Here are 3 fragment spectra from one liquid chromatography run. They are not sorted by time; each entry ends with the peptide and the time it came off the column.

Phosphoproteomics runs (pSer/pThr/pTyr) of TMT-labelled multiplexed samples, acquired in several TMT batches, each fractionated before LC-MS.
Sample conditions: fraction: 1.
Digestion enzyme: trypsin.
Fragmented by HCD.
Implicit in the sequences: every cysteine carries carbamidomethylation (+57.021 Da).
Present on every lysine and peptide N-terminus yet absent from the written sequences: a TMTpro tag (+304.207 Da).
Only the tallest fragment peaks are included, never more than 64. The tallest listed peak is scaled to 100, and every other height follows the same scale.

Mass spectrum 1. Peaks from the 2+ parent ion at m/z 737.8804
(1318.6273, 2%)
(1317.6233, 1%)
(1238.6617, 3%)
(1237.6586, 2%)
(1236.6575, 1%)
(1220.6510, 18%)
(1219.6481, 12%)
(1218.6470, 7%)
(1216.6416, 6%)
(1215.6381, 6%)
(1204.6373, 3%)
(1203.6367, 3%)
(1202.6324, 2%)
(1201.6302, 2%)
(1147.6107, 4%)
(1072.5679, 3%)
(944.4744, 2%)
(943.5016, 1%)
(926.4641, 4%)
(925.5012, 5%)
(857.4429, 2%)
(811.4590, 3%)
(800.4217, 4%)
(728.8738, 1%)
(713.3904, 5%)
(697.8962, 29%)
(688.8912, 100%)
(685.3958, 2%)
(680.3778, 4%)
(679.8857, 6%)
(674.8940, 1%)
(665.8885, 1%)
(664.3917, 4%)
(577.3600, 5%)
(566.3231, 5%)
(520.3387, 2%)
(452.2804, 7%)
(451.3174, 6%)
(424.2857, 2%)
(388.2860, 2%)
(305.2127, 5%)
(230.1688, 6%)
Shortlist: {"FNFSGS(+79.97)K": 0.99}
Matched peaks: 305.2127 (whole tag) | 424.2857 (a1) | 451.3174 (y1) | 452.2804 (b1) | 520.3387 (y2-H3PO4) | 566.3231 (b2) | 577.3600 (y3-H3PO4) | 664.3917 (y4-H3PO4) | 685.3958 (a3) | 688.8912 (precursor-H3PO4^2) | 713.3904 (b3) | 728.8738 (precursor-H2O^2) | 800.4217 (b4) | 811.4590 (y5-H3PO4) | 857.4429 (b5) | 925.5012 (y6-H3PO4) | 926.4641 (b6-H3PO4)
Recorded at 100.7 min

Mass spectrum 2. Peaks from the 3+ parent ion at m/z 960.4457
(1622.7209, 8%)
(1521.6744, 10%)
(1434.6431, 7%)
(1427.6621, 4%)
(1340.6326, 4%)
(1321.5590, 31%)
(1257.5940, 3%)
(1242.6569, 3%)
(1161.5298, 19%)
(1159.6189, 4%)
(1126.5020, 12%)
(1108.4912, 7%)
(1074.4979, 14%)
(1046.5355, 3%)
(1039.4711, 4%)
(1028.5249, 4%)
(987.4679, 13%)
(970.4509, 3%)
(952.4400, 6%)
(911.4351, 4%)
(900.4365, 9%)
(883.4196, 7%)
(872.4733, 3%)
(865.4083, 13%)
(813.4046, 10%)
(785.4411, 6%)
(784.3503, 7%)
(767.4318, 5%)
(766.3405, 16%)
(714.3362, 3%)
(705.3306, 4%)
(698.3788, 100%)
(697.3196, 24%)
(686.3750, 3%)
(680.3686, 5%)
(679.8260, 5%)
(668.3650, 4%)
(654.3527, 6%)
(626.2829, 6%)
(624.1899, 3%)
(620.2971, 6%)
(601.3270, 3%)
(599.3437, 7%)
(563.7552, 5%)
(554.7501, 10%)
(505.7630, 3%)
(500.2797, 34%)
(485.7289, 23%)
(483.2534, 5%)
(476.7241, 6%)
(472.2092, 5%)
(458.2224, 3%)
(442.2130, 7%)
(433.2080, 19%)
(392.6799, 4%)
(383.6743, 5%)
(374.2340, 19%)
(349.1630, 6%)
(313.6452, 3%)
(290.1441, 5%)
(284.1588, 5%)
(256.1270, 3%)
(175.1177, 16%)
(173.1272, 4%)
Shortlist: {"S(+79.97)PGASVSSSLTSLCSSSSDPTPLDR": 0.99}
Matched peaks: 175.1177 (y1) | 290.1441 (y2) | 442.2130 (y8-NH3^2) | 472.2092 (b1) | 483.2534 (y4-NH3) | 485.7289 (y9-NH3^2) | 500.2797 (y4) | 599.3437 (b4-H3PO4) | 601.3270 (y5) | 626.2829 (b3) | 680.3686 (y6-H2O) | 686.3750 (b5-H3PO4) | 697.3196 (b4) | 698.3788 (y6) | 766.3405 (b5-H2O) | 784.3503 (b5) | 785.4411 (b6-H3PO4) | 813.4046 (y7) | 865.4083 (b6-H2O) | 872.4733 (b7-H3PO4) | 883.4196 (b6) | 900.4365 (y8) | 952.4400 (b7-H2O) | 970.4509 (b7) | 987.4679 (y9) | 1039.4711 (b8-H2O) | 1046.5355 (b9-H3PO4) | 1074.4979 (y10) | 1126.5020 (b9-H2O) | 1159.6189 (b10-H3PO4) | 1161.5298 (y11) | 1257.5940 (b10) | 1321.5590 (y12) | 1340.6326 (b11-H2O) | 1427.6621 (b12-H2O) | 1434.6431 (y13) | 1521.6744 (y14) | 1622.7209 (y15)
Recorded at 115.3 min

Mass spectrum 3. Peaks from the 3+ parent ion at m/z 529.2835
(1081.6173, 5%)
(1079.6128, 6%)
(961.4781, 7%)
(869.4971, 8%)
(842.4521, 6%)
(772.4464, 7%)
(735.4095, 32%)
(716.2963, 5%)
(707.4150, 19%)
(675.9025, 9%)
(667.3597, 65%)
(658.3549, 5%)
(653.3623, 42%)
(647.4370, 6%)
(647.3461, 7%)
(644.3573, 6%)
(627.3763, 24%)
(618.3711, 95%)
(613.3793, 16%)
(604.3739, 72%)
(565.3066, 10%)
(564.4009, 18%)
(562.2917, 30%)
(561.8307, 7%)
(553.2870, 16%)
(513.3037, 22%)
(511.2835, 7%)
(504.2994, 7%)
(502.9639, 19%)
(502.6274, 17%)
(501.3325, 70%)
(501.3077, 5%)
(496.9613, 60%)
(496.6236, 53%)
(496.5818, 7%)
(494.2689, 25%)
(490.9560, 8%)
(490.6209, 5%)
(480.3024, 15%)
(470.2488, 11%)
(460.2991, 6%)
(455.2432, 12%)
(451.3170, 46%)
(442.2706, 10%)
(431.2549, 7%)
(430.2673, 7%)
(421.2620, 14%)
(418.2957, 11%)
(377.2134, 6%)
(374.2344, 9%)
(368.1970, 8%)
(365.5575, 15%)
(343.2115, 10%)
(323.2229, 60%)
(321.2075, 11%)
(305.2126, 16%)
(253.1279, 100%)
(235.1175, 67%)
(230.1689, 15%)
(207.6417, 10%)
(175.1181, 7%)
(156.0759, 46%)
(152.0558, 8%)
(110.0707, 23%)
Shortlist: {"LT(+79.97)PSRPSPLPH": 0.99}
Matched peaks: 110.0707 (immonium H) | 156.0759 (y1) | 235.1175 (y2-H2O) | 253.1279 (y2) | 305.2126 (whole tag) | 418.2957 (b1) | 421.2620 (b5-H3PO4^2) | 470.2488 (b5^2) | 494.2689 (y9^2) | 496.6236 (precursor-H3PO4^3) | 496.9613 (precursor-H3PO4^3 isotope) | 501.3325 (b2-H3PO4) | 513.3037 (b7-H3PO4^2) | 553.2870 (b7-H2O^2) | 561.8307 (b8-H3PO4^2) | 562.2917 (b7^2) | 618.3711 (b9-H3PO4^2) | 647.3461 (y6) | 658.3549 (b9-H2O^2) | 667.3597 (b9^2)
Recorded at 74.3 min